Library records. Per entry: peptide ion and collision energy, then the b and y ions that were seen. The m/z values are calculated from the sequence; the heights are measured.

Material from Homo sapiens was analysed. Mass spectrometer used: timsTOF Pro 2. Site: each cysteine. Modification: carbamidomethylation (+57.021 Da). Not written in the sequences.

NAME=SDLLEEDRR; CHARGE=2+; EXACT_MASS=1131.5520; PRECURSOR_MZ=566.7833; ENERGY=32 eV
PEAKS
316.150/100 [b3], 331.220/83 [y2], 429.234/42 [b4], 446.247/65 [y3], 558.277/48 [b5], 575.290/39 [y4], 687.320/65 [b6], 704.332/57 [y5]
802.346/32 [b7], 817.416/61 [y6]

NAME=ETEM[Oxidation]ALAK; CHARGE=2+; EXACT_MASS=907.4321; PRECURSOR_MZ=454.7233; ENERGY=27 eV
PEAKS
218.150/92 [y2], 331.234/85 [y3], 402.271/100 [y4], 507.176/72 [b4], 549.307/68 [y5], 678.349/82 [y6], 762.334/58 [b7], 779.397/17 [y7]

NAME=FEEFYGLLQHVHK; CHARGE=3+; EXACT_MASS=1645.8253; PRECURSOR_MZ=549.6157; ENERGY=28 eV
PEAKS
277.118/44 [b2], 284.172/17 [y2], 381.224/17 [y6^2], 383.240/31 [y3], 406.161/36 [b3], 437.767/26 [y7^2], 466.277/42 [y8^2], 520.299/28 [y4]
547.809/28 [y9^2], 553.229/16 [b4], 621.343/25 [y10^2], 648.358/32 [y5], 682.338/9 [b11^2], 685.864/100 [y11^2], 716.293/7 [b5], 750.386/36 [y12^2]
750.867/15 [b12^2], 761.442/30 [y6], 874.526/7 [y7], 931.547/15 [y8], 1094.611/7 [y9]

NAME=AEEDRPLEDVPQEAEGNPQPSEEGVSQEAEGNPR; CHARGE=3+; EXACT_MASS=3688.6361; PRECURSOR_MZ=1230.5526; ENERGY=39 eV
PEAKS
272.172/21 [y2], 443.236/53 [y4], 572.279/81 [y5], 601.258/61 [b5], 772.358/23 [y7], 793.358/93 [y15^2], 900.417/84 [y8], 905.914/98 [y17^2]
940.419/100 [b17^2], 962.935/21 [y18^2], 987.449/18 [y9], 991.446/67 [y19^2], 1052.974/79 [b19^2]

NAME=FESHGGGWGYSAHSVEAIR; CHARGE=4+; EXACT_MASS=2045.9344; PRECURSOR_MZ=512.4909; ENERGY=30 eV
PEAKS
277.118/15 [b2], 288.203/26 [y2], 308.130/14 [b6^2], 359.240/20 [y3], 364.150/14 [b3], 406.225/35 [y7^2], 441.743/20 [y8^2], 485.259/30 [y9^2]
488.283/24 [y4], 501.209/16 [b4], 566.791/31 [y10^2], 587.351/68 [y5], 595.302/33 [y11^2], 615.252/34 [b6], 672.274/11 [b7], 674.383/100 [y6]
688.341/20 [y12^2], 773.873/12 [y15^2], 811.442/37 [y7], 858.353/11 [b8], 882.479/26 [y8], 969.511/6 [y9], 1189.596/6 [y11]